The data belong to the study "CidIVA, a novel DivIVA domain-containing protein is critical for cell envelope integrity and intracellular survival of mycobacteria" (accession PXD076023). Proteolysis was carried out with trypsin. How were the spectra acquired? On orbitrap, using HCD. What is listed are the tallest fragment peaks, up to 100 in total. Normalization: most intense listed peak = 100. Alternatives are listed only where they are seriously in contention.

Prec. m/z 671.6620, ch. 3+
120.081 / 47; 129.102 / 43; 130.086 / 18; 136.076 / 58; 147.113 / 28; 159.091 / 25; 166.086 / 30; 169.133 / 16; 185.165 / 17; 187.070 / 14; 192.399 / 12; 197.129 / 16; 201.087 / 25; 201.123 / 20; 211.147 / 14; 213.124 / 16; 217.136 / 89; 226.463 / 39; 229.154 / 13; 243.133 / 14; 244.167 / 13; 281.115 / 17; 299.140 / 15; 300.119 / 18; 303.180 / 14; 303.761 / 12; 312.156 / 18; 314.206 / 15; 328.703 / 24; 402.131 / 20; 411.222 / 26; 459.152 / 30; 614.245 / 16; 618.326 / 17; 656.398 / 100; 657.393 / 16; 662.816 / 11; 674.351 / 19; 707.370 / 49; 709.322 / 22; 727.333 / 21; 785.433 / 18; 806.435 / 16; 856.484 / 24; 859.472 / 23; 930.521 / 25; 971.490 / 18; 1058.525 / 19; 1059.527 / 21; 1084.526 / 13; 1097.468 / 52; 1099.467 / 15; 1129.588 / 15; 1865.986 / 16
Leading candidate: YYADTIEVSDAEPVDVVK (probable)
Mods: none | Elemental formula: C90H137N19O33 | Calculated monoisotopic mass: 2011.9626 Da | Error: +0.8 ppm | Bonds covered: 8 of 17 | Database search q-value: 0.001 | Stretches of unproven order: Y1-T5, E7-V8, P13-V17
Fragment assignments: [(147.11, "y(1) +K"), (656.40, "y(6)"), (328.70, "y(6)(2+)"), (785.43, "y(7) +E"), (856.48, "y(8) +A"), (971.49, "y(9) +D"), (1058.53, "y(10) +S"), (614.25, "b(5)"), (727.33, "b(6) +I"), (129.10, "y(1)-18"), (130.09, "y(1)-17"), (229.15, "y(2)-17"), (709.32, "b(6)-18"), (299.14, "a(2)"), (312.16, "int. PVD"), (411.22, "int. PVDV"), (136.08, "immonium Y"), (1059.53, "y(10) isotope")]